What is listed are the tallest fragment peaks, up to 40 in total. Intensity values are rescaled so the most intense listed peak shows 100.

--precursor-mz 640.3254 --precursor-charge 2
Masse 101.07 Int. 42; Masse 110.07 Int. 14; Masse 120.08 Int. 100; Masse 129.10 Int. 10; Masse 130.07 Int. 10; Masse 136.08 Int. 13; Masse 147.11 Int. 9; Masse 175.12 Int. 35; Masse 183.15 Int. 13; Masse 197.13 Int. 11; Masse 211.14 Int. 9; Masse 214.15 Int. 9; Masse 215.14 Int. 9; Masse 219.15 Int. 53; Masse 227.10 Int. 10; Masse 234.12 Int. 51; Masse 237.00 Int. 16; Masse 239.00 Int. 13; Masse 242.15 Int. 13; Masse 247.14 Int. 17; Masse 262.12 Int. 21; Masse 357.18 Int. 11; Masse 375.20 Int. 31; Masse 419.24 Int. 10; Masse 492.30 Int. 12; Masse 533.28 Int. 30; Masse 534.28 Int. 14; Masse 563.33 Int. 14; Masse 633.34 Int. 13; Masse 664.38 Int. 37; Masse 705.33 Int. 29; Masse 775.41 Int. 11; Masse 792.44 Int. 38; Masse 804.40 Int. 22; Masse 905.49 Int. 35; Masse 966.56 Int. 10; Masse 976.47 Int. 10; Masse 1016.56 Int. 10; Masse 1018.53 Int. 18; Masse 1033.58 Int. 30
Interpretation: NFLTVGDWTAR
Match probability: 99%
Competing matches: none close
Error: +0.4 ppm
Explained intensity: 39%
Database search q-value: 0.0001
Protein match: Dynein axonemal intermediate chain 2 (JEQ12_002403, A0A6P3TLF9)
Location: 379-389
Order not shown by the fragments: N1-F2, G6-D7, W8-A10
Fragment annotation: 120.08: imm. F; 175.12: y1; 234.12: a2; 262.12: b2; 375.20: b3; 533.28: y4; 705.33: y6; 804.40: y7; 1018.53: y9
Another precursor seems to contribute: FVQLQTAFGLR [z=2] - 247.14: b2; 563.33: y5; 664.38: y6; 792.44: y7; 1033.58: y9

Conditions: The specimen is from Ovis aries. Conditions of this sample: strain: hair sheep. Proteins were cut into peptides with trypsin. Source instrument: Q Exactive Plus.